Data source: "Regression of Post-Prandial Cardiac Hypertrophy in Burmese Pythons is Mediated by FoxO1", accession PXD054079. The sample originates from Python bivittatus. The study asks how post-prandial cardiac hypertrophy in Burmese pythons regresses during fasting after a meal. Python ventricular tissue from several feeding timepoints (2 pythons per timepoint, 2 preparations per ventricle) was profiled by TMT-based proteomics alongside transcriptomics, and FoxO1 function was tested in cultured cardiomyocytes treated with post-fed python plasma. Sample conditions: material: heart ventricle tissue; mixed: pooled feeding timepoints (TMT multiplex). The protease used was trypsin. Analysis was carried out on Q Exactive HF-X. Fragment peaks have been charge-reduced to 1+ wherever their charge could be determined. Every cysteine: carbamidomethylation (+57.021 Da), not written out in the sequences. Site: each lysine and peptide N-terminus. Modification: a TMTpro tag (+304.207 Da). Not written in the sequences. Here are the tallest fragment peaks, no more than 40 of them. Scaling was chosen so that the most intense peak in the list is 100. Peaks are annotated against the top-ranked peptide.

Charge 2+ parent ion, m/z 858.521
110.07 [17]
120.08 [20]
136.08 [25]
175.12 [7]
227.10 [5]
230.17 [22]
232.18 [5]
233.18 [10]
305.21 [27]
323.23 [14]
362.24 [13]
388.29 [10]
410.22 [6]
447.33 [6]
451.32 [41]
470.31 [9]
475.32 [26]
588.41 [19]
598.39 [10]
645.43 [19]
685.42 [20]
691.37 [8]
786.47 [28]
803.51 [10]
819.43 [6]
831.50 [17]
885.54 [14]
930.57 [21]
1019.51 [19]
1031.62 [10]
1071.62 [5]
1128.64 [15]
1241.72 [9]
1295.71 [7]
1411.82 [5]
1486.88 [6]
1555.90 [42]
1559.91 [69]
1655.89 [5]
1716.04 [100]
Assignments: 451.32 y1 +K; 598.39 y2 +F; 685.42 y3 +S; 786.47 y4 +T; 885.54 y5 +V; 1071.62 y6 +W; 1128.64 y7 +G; 1241.72 y8 +L; 362.24 b1 +G; 475.32 b2 +L; 588.41 b3 +L; 645.43 b4 +G; 831.50 b5 +W; 930.57 b6 +V; 1031.62 b7 +T; 447.33 a2; 803.51 a5; 1716.04 precursor; 120.08 imm. F; 305.21 intact tag
Top hit: GLLGWVTSFK
ID confidence: confident, 99%
Intensity explained: 59%
Bonds covered: 9 of 9
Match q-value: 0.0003
From protein: Microtubule-actin cross-linking factor 1 isoform X1 (MACF1, A0A9F2QZF6)
Location: 1308-1317